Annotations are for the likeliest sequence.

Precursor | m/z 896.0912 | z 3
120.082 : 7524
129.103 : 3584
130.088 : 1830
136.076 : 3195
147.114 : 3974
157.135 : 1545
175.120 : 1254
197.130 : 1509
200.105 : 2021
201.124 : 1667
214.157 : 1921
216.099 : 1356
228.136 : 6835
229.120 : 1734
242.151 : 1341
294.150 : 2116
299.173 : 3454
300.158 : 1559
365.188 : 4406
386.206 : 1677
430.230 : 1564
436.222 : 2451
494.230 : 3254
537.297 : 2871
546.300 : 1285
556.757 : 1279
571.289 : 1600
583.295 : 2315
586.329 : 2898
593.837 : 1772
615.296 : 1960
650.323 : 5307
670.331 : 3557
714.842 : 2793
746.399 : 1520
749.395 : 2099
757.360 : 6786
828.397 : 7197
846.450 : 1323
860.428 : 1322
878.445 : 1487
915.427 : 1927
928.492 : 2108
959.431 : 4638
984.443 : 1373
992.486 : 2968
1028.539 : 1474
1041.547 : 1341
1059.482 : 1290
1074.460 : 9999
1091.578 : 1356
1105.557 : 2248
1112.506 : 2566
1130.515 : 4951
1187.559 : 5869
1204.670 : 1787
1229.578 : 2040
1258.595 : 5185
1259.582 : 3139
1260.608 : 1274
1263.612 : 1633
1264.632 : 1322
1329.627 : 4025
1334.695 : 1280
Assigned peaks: y1 +K at 147.114, y3 +SM at 365.188, y4 +A at 436.222, y5 +F at 583.295, y6 +S at 670.331, y7 +S at 757.360, y8 +A at 828.397, y9 +M at 959.431, y10 +D at 1074.460, y11 +L at 1187.559, y12 +A at 1258.595, y13 +A at 1329.627, b3 +GGL at 228.136, b4 +A at 299.173, b5 +S at 386.206, b7 +GQ at 571.289, b11 at 915.427, b13 +SQ at 1130.515, b14 +V at 1229.578, y1-H2O at 129.103, y1-NH3 at 130.088, b12-H2O at 984.443, b13-H2O at 1112.506, int. QA at 200.105, int. LD-CO at 201.124, int. SQ at 216.099, int. LD at 229.120, int. GLA at 242.151, int. ALD at 300.158, F immonium at 120.082
Proposed sequence: GGLASGQGTDASQVQAALDMASSFASMK 0.99
Modifications: none | Formula: C110H180N32O42S2 | Precursor mass error: +5.3 ppm | Precursor neutral mass: 2685.252 Da | Stretches of unproven order: G1-L3, G6-Q7, G8-A11, S12-Q13, S26-M27

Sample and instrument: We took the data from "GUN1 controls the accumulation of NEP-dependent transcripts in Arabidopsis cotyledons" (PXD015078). The analysed material came from Arabidopsis thaliana. Sample details: strain: Col-0; genotype: wild type; material: seedlings (cotyledons); treatment: lincomycin; time: 6 days after sowing; extract: soluble protein fraction. Proteins were cut into peptides with trypsin. Instrument: Q Exactive.